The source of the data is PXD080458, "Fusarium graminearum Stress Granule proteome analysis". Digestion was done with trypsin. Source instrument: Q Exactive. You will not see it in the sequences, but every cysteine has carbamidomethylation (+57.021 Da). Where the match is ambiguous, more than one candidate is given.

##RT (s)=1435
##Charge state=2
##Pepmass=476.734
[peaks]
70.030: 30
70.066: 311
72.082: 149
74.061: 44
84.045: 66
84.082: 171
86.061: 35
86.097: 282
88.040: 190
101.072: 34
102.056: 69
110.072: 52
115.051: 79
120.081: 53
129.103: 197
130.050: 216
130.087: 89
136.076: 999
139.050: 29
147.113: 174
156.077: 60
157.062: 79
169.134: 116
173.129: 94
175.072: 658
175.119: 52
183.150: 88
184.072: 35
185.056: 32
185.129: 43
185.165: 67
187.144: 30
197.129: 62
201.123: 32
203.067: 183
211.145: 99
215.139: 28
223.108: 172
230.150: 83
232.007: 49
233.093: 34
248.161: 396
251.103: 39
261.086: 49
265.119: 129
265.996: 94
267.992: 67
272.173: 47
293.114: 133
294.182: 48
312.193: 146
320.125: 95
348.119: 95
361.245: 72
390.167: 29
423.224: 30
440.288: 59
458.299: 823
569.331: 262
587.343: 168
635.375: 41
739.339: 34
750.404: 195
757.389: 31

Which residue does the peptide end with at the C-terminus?
That is lysine (K).

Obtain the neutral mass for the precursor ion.
951.453 Da, calculated as (m/z − 1.00728) × 2.

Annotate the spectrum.
- 70.066: imm. P
- 74.061: imm. T
- 84.045: imm. E-H2O
- 84.082: imm. K-NH3
- 86.097: imm. L/I
- 88.040: a1
- 102.056: imm. E
- 129.103: y1-H2O
- 130.087: y1-NH3
- 136.076: imm. Y
- 147.113: y1
- 175.072: a2
- 183.150: internal PL-CO
- 185.056: b2-H2O
- 187.144: internal LT-CO
- 197.129: internal LT-H2O
- 203.067: b2
- 211.145: internal PL
- 215.139: internal LT
- 223.108: internal SY-CO
- 230.150: y2-H2O
- 233.093: internal SY-H2O
- 248.161: y2
- 251.103: internal SY
- 265.119: internal YE-CO
- 293.114: internal YE
- 294.182: internal PLT-H2O
- 312.193: internal PLT
- 348.119: b3-H2O
- 361.245: y3
- 390.167: internal YEP
- 440.288: y4-H2O
- 458.299: y4
- 569.331: y5-H2O
- 587.343: y5
- 750.404: y6

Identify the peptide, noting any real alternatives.
DSYEPLTK
Conf.: near certain